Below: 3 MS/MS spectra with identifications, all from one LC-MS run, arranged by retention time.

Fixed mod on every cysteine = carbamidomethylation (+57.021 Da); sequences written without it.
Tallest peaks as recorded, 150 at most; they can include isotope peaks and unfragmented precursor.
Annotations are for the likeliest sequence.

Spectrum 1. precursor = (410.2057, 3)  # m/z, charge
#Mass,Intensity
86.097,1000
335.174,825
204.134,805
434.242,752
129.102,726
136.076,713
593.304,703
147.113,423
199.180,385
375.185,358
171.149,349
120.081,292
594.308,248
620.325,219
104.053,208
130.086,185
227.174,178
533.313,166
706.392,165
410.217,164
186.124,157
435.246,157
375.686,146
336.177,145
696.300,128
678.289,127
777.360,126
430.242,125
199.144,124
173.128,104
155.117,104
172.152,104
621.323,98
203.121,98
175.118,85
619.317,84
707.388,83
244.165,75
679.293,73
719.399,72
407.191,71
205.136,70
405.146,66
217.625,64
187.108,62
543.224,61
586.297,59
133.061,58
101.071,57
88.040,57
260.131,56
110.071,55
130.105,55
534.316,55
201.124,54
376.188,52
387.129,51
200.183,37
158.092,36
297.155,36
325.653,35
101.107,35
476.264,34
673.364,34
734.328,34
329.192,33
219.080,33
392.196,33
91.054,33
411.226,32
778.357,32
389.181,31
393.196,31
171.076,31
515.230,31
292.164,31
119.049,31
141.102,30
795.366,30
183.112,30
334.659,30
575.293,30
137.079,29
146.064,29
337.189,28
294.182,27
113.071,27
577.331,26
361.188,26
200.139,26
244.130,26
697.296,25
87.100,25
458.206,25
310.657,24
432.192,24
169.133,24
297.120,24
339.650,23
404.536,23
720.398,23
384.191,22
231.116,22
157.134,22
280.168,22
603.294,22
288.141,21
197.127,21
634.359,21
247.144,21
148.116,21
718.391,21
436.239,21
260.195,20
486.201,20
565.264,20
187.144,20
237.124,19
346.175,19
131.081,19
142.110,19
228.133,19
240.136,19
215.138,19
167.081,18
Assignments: y1 at 147.11; y2 at 204.13; y3 at 335.17; y4 at 434.24; y4++ at 217.63; y5 at 533.31; y6 at 634.36; b2 at 292.16; b3 at 407.19; b6 at 696.30; b7 at 795.37; y1-H2O at 129.10; y1-NH3 at 130.09; y2-H2O at 186.12; y2-NH3 at 187.11; y7-H2O at 673.36; y7-H2O++ at 337.19; b3-H2O at 389.18; b6-H2O at 678.29; b6-H2O++ at 339.65; b7-H2O at 777.36; internal-VV-CO at 171.15; internal-TV-CO at 173.13; internal-TV-H2O at 183.11; internal-VV at 199.14; internal-TV at 201.12; internal-VM-CO at 203.12; internal-VM at 231.12; internal-KD at 244.13; internal-DMGT at 405.15; internal-KDMG at 432.19; Imm-D at 88.04; Imm-K at 101.11; Imm-M at 104.05; Imm-Y at 136.08; y1-H2O M+1 at 130.11; Imm-Y M+1 at 137.08; y1 M+1 at 148.12; internal-VV-CO M+1 at 172.15; y2 M+1 at 205.14; y3 M+1 at 336.18; y4 M+1 at 435.25; y5 M+1 at 534.32; b6-H2O M+1 at 679.29; b7-H2O M+1 at 778.36
Ranking:
#1 YKDMGTVVMGK, confident
Chemical formula: C53H89N13O16S2
Matched intensity: 54%

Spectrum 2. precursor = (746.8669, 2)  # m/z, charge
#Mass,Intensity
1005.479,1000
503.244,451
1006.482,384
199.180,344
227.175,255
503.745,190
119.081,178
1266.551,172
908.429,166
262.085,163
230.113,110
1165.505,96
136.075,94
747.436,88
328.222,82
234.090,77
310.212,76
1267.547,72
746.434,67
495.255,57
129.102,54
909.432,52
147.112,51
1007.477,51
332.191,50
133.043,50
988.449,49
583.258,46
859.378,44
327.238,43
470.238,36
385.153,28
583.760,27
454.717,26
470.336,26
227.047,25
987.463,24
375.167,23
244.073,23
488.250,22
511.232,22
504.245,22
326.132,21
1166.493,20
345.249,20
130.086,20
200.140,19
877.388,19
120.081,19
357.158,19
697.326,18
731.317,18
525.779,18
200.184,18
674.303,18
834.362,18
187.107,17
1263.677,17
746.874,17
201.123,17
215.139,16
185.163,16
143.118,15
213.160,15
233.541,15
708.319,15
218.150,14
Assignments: y1 at 147.11; y3 at 332.19; y4 at 495.26; y6 at 697.33; y8 at 908.43; y8++ at 454.72; y9 at 1005.48; y9++ at 503.24; y10 at 1165.51; y10++ at 583.26; y11 at 1266.55; b2 at 227.18; b3 at 328.22; b4 at 488.25; y1-H2O at 129.10; y1-NH3 at 130.09; y9-NH3 at 988.45; b3-H2O at 310.21; b4-H2O at 470.24; a2 at 199.18; internal-IT at 215.14; internal-TC-CO at 234.09; internal-TC-H2O at 244.07; internal-TC at 262.09; internal-ITC-H2O at 357.16; internal-ITC at 375.17; internal-PPNMA at 511.23; Imm-C(cam) at 133.04; Imm-Y at 136.08; a2 M+1 at 200.18; y9++ M+1 at 503.75; y9++ M+2 at 504.25; y10++ M+1 at 583.76; y8 M+1 at 909.43; y9 M+1 at 1006.48; y9 M+2 at 1007.48; y11 M+1 at 1267.55
Ranking:
#1 LITCPPNMAYGQK, confident
Chemical formula: C65H105N17O19S2
Matched intensity: 82%

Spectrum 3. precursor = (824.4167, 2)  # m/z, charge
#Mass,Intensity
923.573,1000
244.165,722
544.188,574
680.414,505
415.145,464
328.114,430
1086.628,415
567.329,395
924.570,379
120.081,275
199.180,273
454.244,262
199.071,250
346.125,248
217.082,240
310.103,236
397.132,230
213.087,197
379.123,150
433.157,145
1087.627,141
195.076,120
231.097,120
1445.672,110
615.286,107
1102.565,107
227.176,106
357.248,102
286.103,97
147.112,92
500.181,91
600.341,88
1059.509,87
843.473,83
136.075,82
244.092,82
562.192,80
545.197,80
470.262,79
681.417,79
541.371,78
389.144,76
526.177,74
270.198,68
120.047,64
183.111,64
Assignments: y1 at 147.11; y2 at 244.17; y3 at 357.25; y5 at 541.37; y8 at 923.57; y9 at 1086.63; b2 at 231.10; b3 at 346.13; b4 at 433.16; b5 at 562.19; b2-H2O at 213.09; b3-H2O at 328.11; b4-H2O at 415.15; b5-H2O at 544.19; internal-TD-H2O at 199.07; internal-LL-CO at 199.18; internal-TD at 217.08; internal-LL at 227.18; internal-PVWA at 454.24; internal-PVWAL at 567.33; internal-PVWALL at 680.41; Imm-Y at 136.08; internal-PVWALL M+1 at 681.42; y8 M+1 at 924.57; y9 M+1 at 1087.63
Ranking:
#1 [+42.0106]-STDSEYPVWALLPK, confident
Chemical formula: C77H114N16O24
Matched intensity: 76%

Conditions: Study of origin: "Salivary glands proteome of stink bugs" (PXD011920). Comparative proteomics of salivary glands from two phytophagous stink bugs, the invasive brown marmorated stink bug and the native southern green stink bug, to characterise salivary proteins potentially involved in plant-insect interactions. Salivary glands were dissected from mature females of each species and analysed by LC-MS/MS. Salivary glands of four mature females per species dissected, sonicated in extraction buffer, centrifuged; reduced, alkylated, 2D Clean-Up Kit, in-solution trypsin digestion; nanoLC-ESI Q Exactive Plus, positive mode. The proteins were cleaved with trypsin. Acquired on Q Exactive Plus.